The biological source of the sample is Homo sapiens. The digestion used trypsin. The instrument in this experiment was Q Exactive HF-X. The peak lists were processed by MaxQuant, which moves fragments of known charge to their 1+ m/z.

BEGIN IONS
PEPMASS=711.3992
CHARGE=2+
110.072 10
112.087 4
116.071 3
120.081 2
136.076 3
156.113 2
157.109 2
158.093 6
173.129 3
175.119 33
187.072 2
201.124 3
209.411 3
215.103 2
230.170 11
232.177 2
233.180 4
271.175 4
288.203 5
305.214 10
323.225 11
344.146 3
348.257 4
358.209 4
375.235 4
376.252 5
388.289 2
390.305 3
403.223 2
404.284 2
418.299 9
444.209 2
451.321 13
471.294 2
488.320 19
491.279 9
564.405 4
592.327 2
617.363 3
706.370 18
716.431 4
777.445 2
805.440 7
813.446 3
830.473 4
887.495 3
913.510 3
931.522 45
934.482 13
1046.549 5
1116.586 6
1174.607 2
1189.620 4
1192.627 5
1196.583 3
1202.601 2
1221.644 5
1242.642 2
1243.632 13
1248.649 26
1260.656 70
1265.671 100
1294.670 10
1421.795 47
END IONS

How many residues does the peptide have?
The peptide is 10 residues long.

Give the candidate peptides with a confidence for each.
#1 (+304.21)-ADTNVELSLR [almost certain]

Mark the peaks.
y1 175.119; y2 288.203; y3 375.235; y4 488.320; y5 617.363; y6 716.431; y7 830.473; y8 931.522; y9 1046.549; b1 376.252; b2 491.279; b3 592.327; b4 706.370; b5 805.440; b6 934.482; y1-18 157.109; y1-17 158.093; y2-17 271.175; y3-17 358.209; y4-17 471.294; y7-17 813.446; y8-18 913.510; b8-18 1116.586; a1 348.257; a5 777.445; p 1421.795; TNVE internal 444.209; R-17 immonium 112.087; intact tag 305.214

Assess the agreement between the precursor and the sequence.
By calculation the m/z is 711.3996, which means an error of -0.6 ppm.

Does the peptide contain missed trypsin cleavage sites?
Zero.

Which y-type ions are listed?
y1, y2, y3, y4, y5, y6, y7, y8 and y9.

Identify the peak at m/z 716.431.
What appears at m/z 716.431 is y6, namely the last 6 residues (VELSLR), charge 1+.